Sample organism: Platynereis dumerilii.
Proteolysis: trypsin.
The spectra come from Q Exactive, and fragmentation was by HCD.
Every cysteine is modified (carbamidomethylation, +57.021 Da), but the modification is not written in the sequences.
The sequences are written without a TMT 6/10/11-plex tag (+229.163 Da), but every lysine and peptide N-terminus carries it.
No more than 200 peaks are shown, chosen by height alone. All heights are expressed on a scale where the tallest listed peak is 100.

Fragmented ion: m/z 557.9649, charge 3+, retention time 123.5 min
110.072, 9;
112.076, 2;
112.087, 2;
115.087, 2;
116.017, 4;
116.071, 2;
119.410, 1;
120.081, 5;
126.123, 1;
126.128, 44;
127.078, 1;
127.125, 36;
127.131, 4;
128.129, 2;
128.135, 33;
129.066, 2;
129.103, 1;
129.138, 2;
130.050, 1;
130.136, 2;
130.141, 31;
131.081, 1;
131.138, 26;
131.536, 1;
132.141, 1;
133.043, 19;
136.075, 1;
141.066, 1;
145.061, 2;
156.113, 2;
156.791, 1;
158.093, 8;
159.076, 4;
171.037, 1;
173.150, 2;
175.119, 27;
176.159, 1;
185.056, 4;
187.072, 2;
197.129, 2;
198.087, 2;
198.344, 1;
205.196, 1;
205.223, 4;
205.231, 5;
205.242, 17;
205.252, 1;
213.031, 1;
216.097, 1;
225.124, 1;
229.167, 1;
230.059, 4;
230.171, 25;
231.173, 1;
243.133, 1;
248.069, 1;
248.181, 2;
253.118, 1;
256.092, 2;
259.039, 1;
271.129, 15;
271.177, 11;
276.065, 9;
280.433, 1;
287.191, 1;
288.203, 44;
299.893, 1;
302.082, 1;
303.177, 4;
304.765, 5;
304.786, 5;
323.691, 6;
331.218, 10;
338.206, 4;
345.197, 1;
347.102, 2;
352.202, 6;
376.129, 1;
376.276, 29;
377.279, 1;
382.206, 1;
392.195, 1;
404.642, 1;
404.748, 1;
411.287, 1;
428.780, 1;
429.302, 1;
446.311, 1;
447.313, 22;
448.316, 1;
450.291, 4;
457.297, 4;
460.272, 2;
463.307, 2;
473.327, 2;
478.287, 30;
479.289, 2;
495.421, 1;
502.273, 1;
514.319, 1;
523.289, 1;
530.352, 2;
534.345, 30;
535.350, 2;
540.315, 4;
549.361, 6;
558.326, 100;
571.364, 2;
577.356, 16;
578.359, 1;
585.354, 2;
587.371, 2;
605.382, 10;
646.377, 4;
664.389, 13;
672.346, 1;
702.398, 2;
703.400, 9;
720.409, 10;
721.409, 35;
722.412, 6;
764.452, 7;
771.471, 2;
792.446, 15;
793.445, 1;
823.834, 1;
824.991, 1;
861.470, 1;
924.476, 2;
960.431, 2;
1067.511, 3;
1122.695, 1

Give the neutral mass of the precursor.
1670.873 Da, where the mass equals 3 times (m/z − 1.00728).

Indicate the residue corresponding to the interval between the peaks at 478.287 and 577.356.
Here the gap is 99.069, a match for valine (V) with its residue mass of 99.068.

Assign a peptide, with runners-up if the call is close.
TFVSGACDASAK
Est. probability: 0.99

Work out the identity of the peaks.
376.276 is y1; 447.313 is y2; 534.345 is y3; 605.382 is y4; 720.409 is y5; 331.218 is b1; 478.287 is b2; 577.356 is b3; 664.389 is b4; 721.409 is b5; 792.446 is b6; 1067.511 is b8; 429.302 is y2-H2O; 587.371 is y4-H2O; 702.398 is y5-H2O; 460.272 is b2-H2O; 646.377 is b4-H2O; 703.400 is b5-H2O; 450.291 is a2; 549.361 is a3; 764.452 is a6; 129.066 is internal GA; 131.081 is internal AS-CO; 141.066 is internal AS-H2O; 145.061 is internal SG; 159.076 is internal AS; 187.072 is internal DA; 198.087 is internal SGA-H2O; 216.097 is internal SGA; 248.069 is internal CD-CO; 276.065 is internal CD; 347.102 is internal ACD; 376.129 is internal SGAC; 120.081 is immonium F; 133.043 is immonium C(cam); 230.171 is tag ion; 126.123 is tag reporter; 126.128 is tag reporter; 127.125 is tag reporter; 127.131 is tag reporter; 128.129 is tag reporter; 128.135 is tag reporter; 129.138 is tag reporter; 130.136 is tag reporter; 130.141 is tag reporter; 131.138 is tag reporter; 132.141 is tag reporter M+1; 231.173 is tag ion M+1; 377.279 is y1 M+1; 448.316 is y2 M+1; 479.289 is b2 M+1; 535.350 is y3 M+1; 578.359 is b3 M+1; 722.412 is b5 M+1; 793.445 is b6 M+1

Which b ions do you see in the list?
b1, b2, b3, b4, b5, b6 and b8.

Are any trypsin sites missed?
None were missed.